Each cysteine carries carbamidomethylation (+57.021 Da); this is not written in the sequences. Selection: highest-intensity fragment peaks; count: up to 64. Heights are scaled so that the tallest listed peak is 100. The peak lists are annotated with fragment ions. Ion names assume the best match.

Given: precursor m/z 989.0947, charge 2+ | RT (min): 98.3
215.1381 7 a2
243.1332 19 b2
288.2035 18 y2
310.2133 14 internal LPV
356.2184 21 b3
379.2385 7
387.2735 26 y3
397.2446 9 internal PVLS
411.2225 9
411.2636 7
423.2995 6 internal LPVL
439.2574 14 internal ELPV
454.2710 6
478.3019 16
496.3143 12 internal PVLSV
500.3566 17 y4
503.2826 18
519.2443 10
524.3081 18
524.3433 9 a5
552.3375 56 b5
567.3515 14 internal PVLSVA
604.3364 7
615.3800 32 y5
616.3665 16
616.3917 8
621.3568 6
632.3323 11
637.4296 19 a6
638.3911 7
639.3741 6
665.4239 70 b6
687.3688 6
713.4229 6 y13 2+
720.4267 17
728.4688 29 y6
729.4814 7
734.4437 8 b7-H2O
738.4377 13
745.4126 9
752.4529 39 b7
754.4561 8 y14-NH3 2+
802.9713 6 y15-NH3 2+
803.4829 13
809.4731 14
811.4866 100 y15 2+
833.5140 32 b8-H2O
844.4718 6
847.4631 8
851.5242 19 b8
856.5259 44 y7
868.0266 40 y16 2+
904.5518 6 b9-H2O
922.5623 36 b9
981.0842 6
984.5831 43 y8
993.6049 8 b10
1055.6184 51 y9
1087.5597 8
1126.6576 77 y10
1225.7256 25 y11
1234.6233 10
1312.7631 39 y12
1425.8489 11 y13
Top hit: IELPVLSVAAQQIDIVLR
Posterior probability: 99%
Competing matches: none close
PTMs: none
Molecular formula: C90H157N23O26
Precursor mass error: +4.0 ppm
Explained intensity: 79%
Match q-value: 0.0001
Residues whose order the peaks leave open: I1-E2, P4-V5, L17-R18

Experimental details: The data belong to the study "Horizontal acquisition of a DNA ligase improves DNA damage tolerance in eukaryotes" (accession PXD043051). Species: Adineta vaga. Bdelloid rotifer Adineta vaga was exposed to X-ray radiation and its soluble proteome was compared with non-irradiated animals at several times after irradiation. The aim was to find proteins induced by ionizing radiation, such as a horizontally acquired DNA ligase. Sample conditions: material: whole animal soluble protein extract. The protein sample was treated with trypsin for digestion. The data come from timsTOF Pro.